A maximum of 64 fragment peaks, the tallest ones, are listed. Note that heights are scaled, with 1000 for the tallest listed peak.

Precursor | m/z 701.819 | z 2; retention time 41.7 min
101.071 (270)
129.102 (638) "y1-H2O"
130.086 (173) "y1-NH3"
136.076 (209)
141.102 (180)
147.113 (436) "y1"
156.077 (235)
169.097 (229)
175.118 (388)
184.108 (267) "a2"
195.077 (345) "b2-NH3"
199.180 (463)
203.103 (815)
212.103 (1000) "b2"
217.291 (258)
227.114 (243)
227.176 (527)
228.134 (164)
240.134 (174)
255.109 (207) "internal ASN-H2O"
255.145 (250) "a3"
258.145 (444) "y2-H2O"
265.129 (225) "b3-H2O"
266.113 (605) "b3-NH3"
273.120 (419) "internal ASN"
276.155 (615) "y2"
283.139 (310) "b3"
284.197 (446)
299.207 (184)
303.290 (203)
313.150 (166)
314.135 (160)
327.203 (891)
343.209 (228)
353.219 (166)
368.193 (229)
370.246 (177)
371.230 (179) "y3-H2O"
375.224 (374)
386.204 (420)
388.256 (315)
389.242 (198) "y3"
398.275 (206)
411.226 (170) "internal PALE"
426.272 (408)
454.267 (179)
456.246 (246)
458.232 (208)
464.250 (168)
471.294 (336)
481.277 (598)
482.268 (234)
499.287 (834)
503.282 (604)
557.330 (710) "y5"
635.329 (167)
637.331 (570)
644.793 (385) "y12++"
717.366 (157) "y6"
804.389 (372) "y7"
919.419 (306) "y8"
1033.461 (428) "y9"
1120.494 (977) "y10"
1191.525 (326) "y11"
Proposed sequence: NPASNDSC[Carbamidomethyl]PALEK [0.99]
Mods: carbamidomethylation on C8 | Backbone bonds with an ion: 11 of 12 | Protein match: Junctophilin-1 (JPH1, Q9HDC5) | Observed mass: 1401.623 Da | Stretches of unproven order: P9-A10

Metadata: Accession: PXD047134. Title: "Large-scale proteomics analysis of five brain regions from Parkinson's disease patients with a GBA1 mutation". Organism(s): Homo sapiens. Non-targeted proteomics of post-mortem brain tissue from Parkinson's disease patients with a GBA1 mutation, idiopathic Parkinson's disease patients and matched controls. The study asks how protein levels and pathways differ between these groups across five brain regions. Sample conditions: material: brain tissue; clinical group: idiopathic Parkinson's disease. enzyme=trypsin. Instrument = Q Exactive HF; fragmentation = HCD.